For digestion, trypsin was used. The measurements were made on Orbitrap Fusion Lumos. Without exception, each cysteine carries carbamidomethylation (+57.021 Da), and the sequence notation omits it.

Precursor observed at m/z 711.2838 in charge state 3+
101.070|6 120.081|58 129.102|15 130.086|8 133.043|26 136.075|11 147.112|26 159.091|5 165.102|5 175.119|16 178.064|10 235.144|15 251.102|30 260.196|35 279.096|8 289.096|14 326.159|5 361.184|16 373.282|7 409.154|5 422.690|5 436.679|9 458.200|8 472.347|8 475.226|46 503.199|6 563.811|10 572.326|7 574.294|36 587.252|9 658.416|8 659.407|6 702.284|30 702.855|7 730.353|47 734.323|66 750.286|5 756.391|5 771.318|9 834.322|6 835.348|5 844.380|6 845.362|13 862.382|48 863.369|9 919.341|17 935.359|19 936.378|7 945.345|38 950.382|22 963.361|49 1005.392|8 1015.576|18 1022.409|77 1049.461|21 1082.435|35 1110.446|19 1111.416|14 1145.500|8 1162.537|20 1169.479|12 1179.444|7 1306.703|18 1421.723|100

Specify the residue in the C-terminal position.
Arginine (R).

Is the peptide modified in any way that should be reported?
The answer is no.

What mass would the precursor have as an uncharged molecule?
2130.830 Da, from (m/z − 1.00728) × 3.

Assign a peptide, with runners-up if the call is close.
- WREDDCTFCQCVNGER | 0.99

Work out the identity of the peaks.
175.119: y1, 361.184: y3, 475.226: y4, 574.294: y5, 734.323: y6, 862.382: y7, 1022.409: y8, 1169.479: y9, 587.252: b4, 702.284: b5, 963.361: b7, 458.200: y4-NH3, 845.362: y7-NH3, 422.690: y7-H2O++, 1005.392: y8-NH3, 503.199: y8-NH3++, 326.159: b2-NH3, 945.345: b7-H2O, 289.096: internal-CQ, 409.154: internal-CTF, 101.070: Imm-Q, 120.081: Imm-F, 133.043: Imm-C(cam), 159.091: Imm-W

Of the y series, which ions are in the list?
y1, y3, y4, y5, y6, y7, y8 and y9.

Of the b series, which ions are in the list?
b4, b5 and b7.

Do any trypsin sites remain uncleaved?
1, located after R2.